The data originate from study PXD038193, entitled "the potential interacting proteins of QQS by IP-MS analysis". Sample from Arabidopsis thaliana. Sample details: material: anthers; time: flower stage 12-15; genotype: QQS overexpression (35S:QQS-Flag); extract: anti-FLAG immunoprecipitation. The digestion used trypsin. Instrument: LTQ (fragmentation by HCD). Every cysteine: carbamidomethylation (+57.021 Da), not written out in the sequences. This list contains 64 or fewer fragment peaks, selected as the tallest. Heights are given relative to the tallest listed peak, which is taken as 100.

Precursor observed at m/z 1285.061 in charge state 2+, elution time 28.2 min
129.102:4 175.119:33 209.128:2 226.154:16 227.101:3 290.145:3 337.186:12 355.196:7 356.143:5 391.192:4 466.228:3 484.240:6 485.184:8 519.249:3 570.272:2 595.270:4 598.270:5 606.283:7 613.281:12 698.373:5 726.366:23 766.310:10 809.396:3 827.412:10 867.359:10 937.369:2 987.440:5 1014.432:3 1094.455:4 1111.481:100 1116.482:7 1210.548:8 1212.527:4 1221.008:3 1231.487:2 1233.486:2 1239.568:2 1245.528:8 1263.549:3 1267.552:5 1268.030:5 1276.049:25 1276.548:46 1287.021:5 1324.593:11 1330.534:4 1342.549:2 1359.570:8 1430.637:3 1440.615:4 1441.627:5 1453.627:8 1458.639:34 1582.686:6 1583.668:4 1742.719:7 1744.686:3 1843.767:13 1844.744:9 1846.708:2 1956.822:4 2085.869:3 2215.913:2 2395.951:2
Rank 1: KPEEEITCEENVPFTCSQTDR (secure)
Modifications: only the fixed ones; Molecular formula: C105H165N29O42S2; Theoretical neutral mass: 2568.1108 Da; Explained intensity: 89%; Backbone bonds with an ion: 20 of 20; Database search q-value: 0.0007; Measured neutral mass: 2568.107 Da; Order not shown by the fragments: none
Assignments: 175.12 = y1+ | 209.13 = b2-NH3+ | 226.15 = b2+ | 227.10 = internal PE | 290.15 = y2+ | 337.19 = b3-H2O+ | 355.20 = b3+ | 356.14 = internal PEE | 391.19 = y3+ | 466.23 = b4-H2O+ | 484.24 = b4+ | 485.18 = internal PEEE | 519.25 = y4+ | 595.27 = b5-H2O+ | 598.27 = internal PEEEI | 606.28 = y5+ | 613.28 = b5+ | 698.37 = a6+ | 726.37 = b6+ | 766.31 = y6+ | 809.40 = b7-H2O+ | 827.41 = b7+ | 867.36 = y7+ | 987.44 = b8+ | 1014.43 = y8+ | 1094.46 = y9-NH3+ | 1111.48 = y9+ | 1116.48 = b9+ | 1210.55 = y10+ | 1221.01 = y20++ | 1245.53 = b10+ | 1276.05 = p-H2O++ | 1276.55 = p-NH3++ | 1324.59 = y11+ | 1342.55 = b11-NH3+ | 1359.57 = b11+ | 1430.64 = a12+ | 1440.62 = b12-H2O+ | 1441.63 = b12-H2O+ iso1 | 1453.63 = y12+ | 1458.64 = b12+ | 1582.69 = y13+ | 1742.72 = y14+ | 1843.77 = y15+ | 1956.82 = y16+ | 2085.87 = y17+